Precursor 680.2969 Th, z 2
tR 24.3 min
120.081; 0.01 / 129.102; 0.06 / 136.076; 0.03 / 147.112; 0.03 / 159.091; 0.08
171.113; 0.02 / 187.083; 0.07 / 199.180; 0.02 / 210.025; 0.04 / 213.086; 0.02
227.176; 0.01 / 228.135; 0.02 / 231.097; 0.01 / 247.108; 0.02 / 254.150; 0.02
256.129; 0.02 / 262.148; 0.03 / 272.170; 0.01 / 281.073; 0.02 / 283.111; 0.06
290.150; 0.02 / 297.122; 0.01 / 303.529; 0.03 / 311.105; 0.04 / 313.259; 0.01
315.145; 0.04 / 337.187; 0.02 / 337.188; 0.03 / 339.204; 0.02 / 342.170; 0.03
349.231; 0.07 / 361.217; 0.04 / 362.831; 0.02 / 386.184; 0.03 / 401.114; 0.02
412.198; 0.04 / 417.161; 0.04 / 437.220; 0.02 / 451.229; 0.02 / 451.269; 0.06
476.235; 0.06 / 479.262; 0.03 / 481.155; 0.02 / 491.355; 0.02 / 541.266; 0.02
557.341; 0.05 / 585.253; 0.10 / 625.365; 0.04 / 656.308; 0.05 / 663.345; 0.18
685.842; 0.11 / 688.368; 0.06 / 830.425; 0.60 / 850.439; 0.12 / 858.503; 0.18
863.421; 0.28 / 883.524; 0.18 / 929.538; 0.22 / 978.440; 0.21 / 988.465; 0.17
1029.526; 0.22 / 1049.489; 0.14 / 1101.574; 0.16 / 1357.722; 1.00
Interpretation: M(ox)YADAEPDYLR (99%)
Calculated monoisotopic mass: 1358.5813 Da
Intensity explained: 19%
Taxon: Chlamydomonas reinhardtii
Measured neutral mass: 1358.579 Da
Residues the ladder does not order: M1-Y2, A5-E6, P7-D8, Y9-R11
Assignments: 136.08 is imm(Y) | 247.11 is b2-CH4SO | 283.11 is a2 | 311.11 is b2 | 451.27 is y3 | 663.35 is y5 | 863.42 is y7 | 978.44 is y8 | 1049.49 is y9
Probable second peptide in the scan: AAWGAAPASVDDVK (2+), giving 147.11 is y1 | 386.18 is b4 | 476.24 is y4 | 830.43 is y8 | 1029.53 is y11

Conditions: Biological source: Chlamydomonas reinhardtii. Experimental condition: material: cells, membrane-enriched pellet; treatment: control (UV-B blocked); time: 16 h; medium: High Salt Medium. The sample was digested using trypsin. Source instrument: Q Exactive HF.